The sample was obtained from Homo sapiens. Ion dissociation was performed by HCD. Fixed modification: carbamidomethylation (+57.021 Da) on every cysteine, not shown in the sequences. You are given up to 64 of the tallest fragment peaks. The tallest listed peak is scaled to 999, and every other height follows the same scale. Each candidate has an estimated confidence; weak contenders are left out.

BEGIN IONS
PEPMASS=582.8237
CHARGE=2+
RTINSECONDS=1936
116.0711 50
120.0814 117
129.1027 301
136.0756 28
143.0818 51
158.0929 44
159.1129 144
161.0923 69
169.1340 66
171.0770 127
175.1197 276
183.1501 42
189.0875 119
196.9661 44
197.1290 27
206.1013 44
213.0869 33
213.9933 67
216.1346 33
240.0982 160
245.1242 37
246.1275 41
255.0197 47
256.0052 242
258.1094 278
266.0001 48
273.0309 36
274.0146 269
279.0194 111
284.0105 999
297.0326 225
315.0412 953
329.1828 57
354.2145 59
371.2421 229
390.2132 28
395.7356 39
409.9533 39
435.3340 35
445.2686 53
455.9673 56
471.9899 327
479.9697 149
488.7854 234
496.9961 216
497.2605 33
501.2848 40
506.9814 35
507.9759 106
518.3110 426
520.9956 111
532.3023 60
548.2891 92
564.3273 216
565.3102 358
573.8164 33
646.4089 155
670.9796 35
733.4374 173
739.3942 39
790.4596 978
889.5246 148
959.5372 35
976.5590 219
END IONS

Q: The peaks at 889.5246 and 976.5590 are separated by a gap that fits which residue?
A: The gap amounts to 87.0344; the matching residue is serine (S) at residue mass 87.0320.

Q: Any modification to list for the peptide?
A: No, none.

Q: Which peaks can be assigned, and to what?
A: 175.1197 (y1 +R); 371.2421 (y3 +PV); 518.3110 (y4 +F); 646.4089 (y5 +K); 733.4374 (y6 +S); 790.4596 (y7 +G); 395.7356 (y7^2); 889.5246 (y8 +V); 445.2686 (y8^2); 976.5590 (y9 +S); 488.7854 (y9^2); 532.3023 (y10^2 +S); 189.0875 (b2 +TS); 158.0929 (y1-NH3); 354.2145 (y3-NH3); 501.2848 (y4-NH3); 959.5372 (y9-NH3); 171.0770 (b2-H2O); 258.1094 (b3-H2O); 161.0923 (a2); 573.8164 (p-H2O^2); 120.0814 (imm(F))

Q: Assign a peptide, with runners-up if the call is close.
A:
1) TSSVGSKFPVR [99%]

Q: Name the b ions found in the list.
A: b2.

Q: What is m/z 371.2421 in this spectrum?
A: m/z 371.2421 is identified as y3, representing the last 3 residues (PVR), charge 1+.

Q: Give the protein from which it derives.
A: Tyrosine-protein kinase BTK (BTK, Q06187), residues 552 to 562.